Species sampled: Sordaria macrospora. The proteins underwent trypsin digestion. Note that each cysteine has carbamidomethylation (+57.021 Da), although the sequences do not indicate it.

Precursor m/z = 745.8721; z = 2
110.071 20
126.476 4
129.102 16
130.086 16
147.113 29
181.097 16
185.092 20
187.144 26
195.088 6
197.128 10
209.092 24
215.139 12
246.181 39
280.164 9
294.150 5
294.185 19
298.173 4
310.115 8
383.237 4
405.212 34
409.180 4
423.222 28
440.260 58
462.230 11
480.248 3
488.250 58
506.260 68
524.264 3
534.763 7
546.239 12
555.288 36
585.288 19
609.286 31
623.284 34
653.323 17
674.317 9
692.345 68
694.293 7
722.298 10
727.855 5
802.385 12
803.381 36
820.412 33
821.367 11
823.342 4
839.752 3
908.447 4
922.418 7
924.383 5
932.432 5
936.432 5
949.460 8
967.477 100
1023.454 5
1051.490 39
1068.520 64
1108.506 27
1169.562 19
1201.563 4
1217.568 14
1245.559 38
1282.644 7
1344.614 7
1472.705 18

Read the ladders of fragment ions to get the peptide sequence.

In neutral form, the 2+ precursor at m/z 745.8721 has a mass of 1489.730 Da.

y-ion series, C-terminus onward, starting at 19.018 (water plus a proton):
y1 147.113: +128.095 = K
y2 246.181: +99.068 = V
y3 383.237: +137.056 = H
y4 440.260: +57.023 = G
y5 555.288: +115.028 = D
y6 692.345: +137.057 = H
y7 820.412: +128.067 = Q
y8 967.477: +147.065 = F
y9 1068.520: +101.043 = T
y10 1169.562: +101.042 = T
y11 1282.644: +113.082 = L/I
Step from the final y ion to the whole peptide (MH+): 208.09 = a gap that fits A + H (order open)

Series: b; read from: N-terminus; start: a proton (1.007):
b2 209.092: +208.085 = a gap that fits A + H (order open)
b4 423.222: +214.130 = a gap that fits L/I + T (order open)
b5 524.264: +101.042 = T
b? 1051.490: +527.226 = an unresolved gap
b? 1108.506: +57.016 = G
b? 1245.559: +137.053 = H
b? 1344.614: +99.055 = V
From the last b ion up to MH+ less water: 128.11 = K

Sequence with mass gaps: [208.085]LTTFQHDGHVK. Leu and Ile weigh the same, so both are written L.

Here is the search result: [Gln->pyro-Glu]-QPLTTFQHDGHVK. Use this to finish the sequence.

[Gln->pyro-Glu]-QP weighs 208.085, for the gap of 208.085.
The whole peptide comes to 1489.731 Da, against 1489.730 measured.

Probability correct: 0.99
Matched peaks: y1 +K (147.113), y2 +V (246.181), y3 +H (383.237), y4 +G (440.260), y5 +D (555.288), y6 +H (692.345), y7 +Q (820.412), y8 +F (967.477), y9 +T (1068.520), y9 2+ (534.763), y10 +T (1169.562), y10 2+ (585.288), y11 +L (1282.644), b2 +[Gln->pyro-Glu]-QP (209.092), b4 +LT (423.222), b5 +T (524.264), b9 (1051.490), b10 +G (1108.506), b11 +H (1245.559), b11 2+ (623.284), b12 +V (1344.614), y1-H2O (129.102), y1-NH3 (130.086), y7-H2O (802.385), y7-NH3 (803.381), y8-H2O (949.460), b4-H2O (405.212), b5-H2O (506.260), b6-H2O (653.323), b10-NH3 2+ (546.239), a2 (181.097), a11 (1217.568), int LT-CO (187.144), int GH (195.088), int LT-H2O (197.128), int LT (215.139), int HDG (310.115), int DGHV (409.180), immonium H (110.071)